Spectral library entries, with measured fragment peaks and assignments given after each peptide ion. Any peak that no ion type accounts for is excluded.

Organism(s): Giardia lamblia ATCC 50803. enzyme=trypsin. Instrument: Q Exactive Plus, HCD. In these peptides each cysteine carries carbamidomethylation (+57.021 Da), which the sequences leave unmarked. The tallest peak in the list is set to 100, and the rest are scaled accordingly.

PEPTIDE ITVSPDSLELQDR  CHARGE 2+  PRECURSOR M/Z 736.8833
102.06 (6%) <imm. E>
157.10 (5%) <internal SP-CO>
159.11 (5%) <internal VS-CO>
173.13 (20%) <internal TV-CO>
175.12 (23%) <y1>
183.11 (3%) <internal TV-H2O>
185.09 (8%) <internal SP>
187.11 (21%) <internal VS>
187.14 (38%) <a2>
197.13 (42%) <b2-H2O>
201.12 (22%) <internal TV>
213.09 (9%) <internal PD>
215.14 (47%) <b2>
243.13 (4%) <internal LE>
270.15 (6%) <internal TVS-H2O>
288.16 (12%) <internal TVS>
290.15 (4%) <y2>
296.20 (39%) <b3-H2O>
300.12 (7%) <internal SPD>
314.21 (4%) <b3>
383.23 (9%) <b4-H2O>
401.24 (12%) <b4>
413.21 (4%) <internal PDSL>
418.21 (6%) <y3>
527.76 (6%) <y9-H2O^2>
531.29 (11%) <y4>
536.77 (44%) <y9^2>
571.28 (5%) <y10-H2O^2>
580.28 (19%) <y10^2>
660.33 (16%) <y5>
773.42 (8%) <y6>
860.45 (22%) <y7>
975.47 (15%) <y8>
1072.53 (100%) <y9>
1159.56 (57%) <y10>
1258.63 (26%) <y11>
1359.68 (6%) <y12>
P(correct): 0.99

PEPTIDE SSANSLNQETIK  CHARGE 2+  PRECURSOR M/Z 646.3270
101.07 (29%) <imm. Q>
102.06 (26%) <imm. E>
129.10 (100%) <y1-H2O>
130.09 (37%) <y1-NH3>
147.08 (50%) <a2>
147.11 (91%) <y1>
157.06 (43%) <b2-H2O>
175.07 (45%) <b2>
228.10 (63%) <b3-H2O>
260.20 (23%) <y2>
273.12 (17%) <internal SAN>
315.17 (21%) <internal NSL>
361.24 (20%) <y3>
732.39 (75%) <y6>
845.47 (43%) <y7>
932.51 (51%) <y8>
1029.52 (8%) <y9-NH3>
1046.55 (34%) <y9>
1117.59 (8%) <y10>
P(correct): 0.99

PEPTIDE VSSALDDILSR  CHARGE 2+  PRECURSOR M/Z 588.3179
86.10 (100%) <imm. L/I>
159.11 (42%) <a2>
169.10 (15%) <b2-H2O>
175.12 (17%) <y1>
187.11 (38%) <b2>
228.10 (11%) <internal SSA-H2O>
246.11 (9%) <internal SSA>
254.15 (9%) <internal SAL-H2O>
256.13 (23%) <b3-H2O>
262.15 (14%) <y2>
272.16 (5%) <internal SAL>
327.17 (12%) <b4-H2O>
342.20 (5%) <internal DIL>
345.18 (4%) <b4>
359.19 (9%) <internal SSAL>
375.23 (20%) <y3>
429.24 (5%) <internal DILS>
486.27 (11%) <y9-H2O^2>
488.32 (28%) <y4>
603.35 (32%) <y5>
718.37 (77%) <y6>
831.46 (52%) <y7>
902.49 (25%) <y8>
989.53 (51%) <y9>
1076.56 (34%) <y10>
P(correct): 0.99

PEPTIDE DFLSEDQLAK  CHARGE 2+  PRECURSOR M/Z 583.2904
84.04 (6%) <imm. E-H2O>
84.08 (12%) <imm. K-NH3>
86.10 (100%) <imm. L/I>
88.04 (3%) <a1>
101.07 (4%) <imm. Q>
102.06 (5%) <imm. E>
120.08 (23%) <imm. F>
129.10 (25%) <y1-H2O>
130.09 (4%) <y1-NH3>
147.11 (11%) <y1>
157.13 (3%) <internal LA-CO>
185.13 (2%) <internal LA>
200.14 (3%) <y2-H2O>
201.12 (6%) <y2-NH3>
218.15 (5%) <y2>
235.11 (60%) <a2>
242.15 (3%) <internal QL>
244.09 (3%) <internal DQ>
263.10 (31%) <b2>
331.23 (3%) <y3>
357.18 (2%) <internal DQL>
376.19 (2%) <b3>
459.29 (2%) <y4>
574.33 (5%) <y5>
703.36 (6%) <y6>
790.39 (31%) <y7>
903.48 (14%) <y8>
P(correct): 0.99

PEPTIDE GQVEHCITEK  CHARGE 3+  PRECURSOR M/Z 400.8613
84.05 (34%) <imm. E-H2O>
84.08 (55%) <imm. K-NH3>
86.10 (100%) <imm. L/I>
101.07 (16%) <imm. Q>
102.06 (23%) <imm. E>
110.07 (47%) <imm. H>
129.10 (71%) <y1-H2O>
130.09 (29%) <y1-NH3>
133.04 (7%) <imm. C(cam)>
147.11 (52%) <y1>
158.09 (5%) <a2>
169.06 (20%) <b2-NH3>
186.09 (19%) <b2>
237.13 (9%) <y4-NH3^2>
258.14 (7%) <y2-H2O>
366.18 (6%) <internal VEH>
377.20 (7%) <y3>
394.19 (31%) <y6^2>
449.71 (14%) <y7-H2O^2>
490.28 (6%) <y4>
508.25 (10%) <y8^2>
563.77 (16%) <y9-NH3^2>
650.32 (14%) <y5>
787.38 (14%) <y6>
P(correct): 0.99